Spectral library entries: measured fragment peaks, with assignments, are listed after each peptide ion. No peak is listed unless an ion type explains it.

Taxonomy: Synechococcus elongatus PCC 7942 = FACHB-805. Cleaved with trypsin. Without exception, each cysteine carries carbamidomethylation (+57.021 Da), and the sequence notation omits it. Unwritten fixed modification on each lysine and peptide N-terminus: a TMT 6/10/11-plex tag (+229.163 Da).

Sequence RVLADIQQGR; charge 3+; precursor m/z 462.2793
112.0872 17 Imm-R-NH3
158.0924 24 y1-NH3
175.1190 26 y1
193.6401 18 b1²⁺
230.1702 89 cleaved tag
360.2003 11 y3
392.7476 100 b5²⁺
468.3137 29 b2-NH3
471.2307 19 y4-NH3
488.2576 33 y4
513.3188 14 b7²⁺
581.3959 23 b3-NH3
601.3406 35 y5
767.4608 27 b5-NH3
784.4869 12 b5
Estimated probability: 0.99